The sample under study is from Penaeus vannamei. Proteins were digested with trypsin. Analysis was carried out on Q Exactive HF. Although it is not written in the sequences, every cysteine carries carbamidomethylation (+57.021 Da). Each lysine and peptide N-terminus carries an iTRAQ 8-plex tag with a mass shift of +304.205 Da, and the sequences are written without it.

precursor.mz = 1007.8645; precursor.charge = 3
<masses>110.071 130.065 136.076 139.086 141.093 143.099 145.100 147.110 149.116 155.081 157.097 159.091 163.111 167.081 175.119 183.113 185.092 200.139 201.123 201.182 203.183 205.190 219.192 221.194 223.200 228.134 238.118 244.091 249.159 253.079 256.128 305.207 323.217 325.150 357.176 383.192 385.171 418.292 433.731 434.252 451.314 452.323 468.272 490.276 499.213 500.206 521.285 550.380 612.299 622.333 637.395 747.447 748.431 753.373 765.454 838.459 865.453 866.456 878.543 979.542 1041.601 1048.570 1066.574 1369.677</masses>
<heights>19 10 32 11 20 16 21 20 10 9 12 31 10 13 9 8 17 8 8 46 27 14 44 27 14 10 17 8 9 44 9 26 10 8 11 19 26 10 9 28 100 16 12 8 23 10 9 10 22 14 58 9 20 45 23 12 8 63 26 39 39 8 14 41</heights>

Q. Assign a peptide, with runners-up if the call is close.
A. ESTMILSSTDPSAENIYLQWK (prob. 99%)

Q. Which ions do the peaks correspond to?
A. 451.314 (y1), 637.395 (y2), 765.454 (y3), 878.543 (y4), 1041.601 (y5), 434.252 (b1), 521.285 (b2), 622.333 (b3), 753.373 (b4), 866.456 (b5), 979.542 (b6), 1066.574 (b7), 1369.677 (b10), 747.447 (y3-H2O), 748.431 (y3-NH3), 1048.570 (b7-H2O), 838.459 (a5), 157.097 (PS-CO internal), 167.081 (PS-H2O internal), 183.113 (LS-H2O internal), 185.092 (PS internal), 200.139 (NI-CO internal), 201.123 (LS internal), 228.134 (NI internal), 238.118 (PSA-H2O internal), 244.091 (EN internal), 256.128 (PSA internal), 357.176 (ENI internal), 385.171 (PSAE internal), 499.213 (PSAEN internal), 612.299 (PSAENI internal), 136.076 (immonium Y), 159.091 (immonium W)

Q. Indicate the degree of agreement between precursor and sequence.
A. Theory gives m/z 1007.8615; the error is then +3.0 ppm.

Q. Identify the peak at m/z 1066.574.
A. The ion observed at m/z 1066.574 is b7. It represents the first 7 residues (ESTMILS), charge 1+.